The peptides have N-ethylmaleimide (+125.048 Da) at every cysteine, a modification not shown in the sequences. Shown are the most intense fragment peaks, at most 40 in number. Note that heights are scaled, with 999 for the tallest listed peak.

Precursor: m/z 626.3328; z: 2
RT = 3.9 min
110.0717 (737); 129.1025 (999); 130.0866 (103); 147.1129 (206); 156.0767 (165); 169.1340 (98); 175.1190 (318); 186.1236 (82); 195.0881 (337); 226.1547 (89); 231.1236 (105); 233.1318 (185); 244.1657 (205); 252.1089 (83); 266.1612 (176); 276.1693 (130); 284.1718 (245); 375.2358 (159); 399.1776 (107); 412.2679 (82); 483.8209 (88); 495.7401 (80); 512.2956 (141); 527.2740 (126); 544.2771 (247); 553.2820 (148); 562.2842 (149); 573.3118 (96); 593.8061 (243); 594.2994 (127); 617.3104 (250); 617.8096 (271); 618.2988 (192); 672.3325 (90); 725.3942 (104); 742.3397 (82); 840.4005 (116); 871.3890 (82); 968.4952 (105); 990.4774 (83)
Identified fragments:
| m/z | ion |
|---|---|
| 110.07 | imm(H) |
| 129.10 | y(1)-18 |
| 130.09 | y(1)-17 |
| 147.11 | y(1) |
| 195.09 | b(2) |
| 226.15 | int KP |
| 252.11 | b(3) |
| 266.16 | y(2)-18 |
| 276.17 | int FK |
| 284.17 | y(2) |
| 399.18 | b(4) |
| 412.27 | y(3) |
| 527.27 | b(5) |
| 544.28 | b(10)-18^2 |
| 553.28 | b(10)^2 |
| 725.39 | y(6) |
| 840.40 | b(8) |
| 968.50 | b(9) |
Peptide call: HGGFKPTDKHK - very high, 99%
Modifications: none
Elemental formula: C56H86N18O15
Calculated mass: 1250.6520 Da
Error: -0.8 ppm
Explained intensity: 56%
Backbone bonds with an ion: 7 of 10
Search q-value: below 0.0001
Taxon: Rattus norvegicus
Stretches of unproven order: H1-G2, P6-D8

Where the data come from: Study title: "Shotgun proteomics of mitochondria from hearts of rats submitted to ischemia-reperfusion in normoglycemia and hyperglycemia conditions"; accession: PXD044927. Organism: Rattus norvegicus. Experimental condition: material: cardiac mitochondria; treatment: ex vivo ischemia-reperfusion; medium: hyperglycemic Krebs-Henseleit buffer. The peptides come from proteins digested with trypsin. Run on Q Exactive HF.